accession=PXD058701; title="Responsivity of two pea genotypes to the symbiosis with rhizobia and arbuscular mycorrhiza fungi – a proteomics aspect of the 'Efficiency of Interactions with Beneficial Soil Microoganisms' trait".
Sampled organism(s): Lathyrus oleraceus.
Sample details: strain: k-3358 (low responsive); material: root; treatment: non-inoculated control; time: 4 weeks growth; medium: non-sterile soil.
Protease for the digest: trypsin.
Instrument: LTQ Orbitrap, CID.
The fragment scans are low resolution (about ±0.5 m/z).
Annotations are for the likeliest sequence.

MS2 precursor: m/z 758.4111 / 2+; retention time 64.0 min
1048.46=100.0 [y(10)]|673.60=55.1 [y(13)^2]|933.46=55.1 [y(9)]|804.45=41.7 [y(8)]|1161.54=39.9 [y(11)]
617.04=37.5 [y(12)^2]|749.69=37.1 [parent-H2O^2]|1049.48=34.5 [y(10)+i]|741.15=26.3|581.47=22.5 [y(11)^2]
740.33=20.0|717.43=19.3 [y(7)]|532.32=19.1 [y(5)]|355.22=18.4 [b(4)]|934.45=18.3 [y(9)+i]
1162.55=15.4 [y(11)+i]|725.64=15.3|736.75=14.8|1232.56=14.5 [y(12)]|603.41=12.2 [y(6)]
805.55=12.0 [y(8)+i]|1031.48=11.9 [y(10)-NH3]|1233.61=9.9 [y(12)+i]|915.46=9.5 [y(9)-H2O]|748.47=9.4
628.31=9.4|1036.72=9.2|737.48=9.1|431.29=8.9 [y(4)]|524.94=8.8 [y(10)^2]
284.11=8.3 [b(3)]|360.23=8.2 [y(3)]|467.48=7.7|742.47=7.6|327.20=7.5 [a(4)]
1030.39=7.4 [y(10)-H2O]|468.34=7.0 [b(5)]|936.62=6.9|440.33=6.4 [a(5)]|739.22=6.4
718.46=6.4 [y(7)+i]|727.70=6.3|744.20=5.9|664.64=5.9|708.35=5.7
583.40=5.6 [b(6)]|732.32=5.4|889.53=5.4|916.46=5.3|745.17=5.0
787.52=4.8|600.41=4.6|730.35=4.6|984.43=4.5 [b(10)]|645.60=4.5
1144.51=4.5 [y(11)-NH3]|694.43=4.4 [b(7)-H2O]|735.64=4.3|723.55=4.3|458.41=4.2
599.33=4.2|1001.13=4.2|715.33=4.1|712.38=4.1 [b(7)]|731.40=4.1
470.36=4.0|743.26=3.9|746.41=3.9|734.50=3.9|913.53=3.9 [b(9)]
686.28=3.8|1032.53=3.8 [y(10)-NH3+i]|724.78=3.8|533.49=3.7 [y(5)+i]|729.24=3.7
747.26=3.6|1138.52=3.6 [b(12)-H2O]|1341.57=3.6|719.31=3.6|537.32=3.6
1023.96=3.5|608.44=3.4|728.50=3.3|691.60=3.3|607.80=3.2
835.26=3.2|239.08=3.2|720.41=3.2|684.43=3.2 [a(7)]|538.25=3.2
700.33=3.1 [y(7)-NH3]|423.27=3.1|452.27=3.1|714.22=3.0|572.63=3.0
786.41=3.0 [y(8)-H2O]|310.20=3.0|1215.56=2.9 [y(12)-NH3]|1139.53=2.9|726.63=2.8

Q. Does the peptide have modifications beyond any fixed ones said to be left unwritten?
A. No reportable modification.

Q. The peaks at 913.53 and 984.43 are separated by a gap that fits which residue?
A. Here the gap is 70.90, a match for alanine (A) with its residue mass of 71.04.

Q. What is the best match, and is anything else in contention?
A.
1. GILAIDESNATAGKR	0.99

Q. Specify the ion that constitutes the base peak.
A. The peak at m/z 1048.46 belongs to y(10), i.e. the last 10 residues (DESNATAGKR), charge 1+.

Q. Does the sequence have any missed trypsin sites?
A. missed=1; after K14.

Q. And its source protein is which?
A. Fructose-bisphosphate aldolase (KIW84_065976, A0A9D4WGV9, Pisum sativum), residues 60 to 74.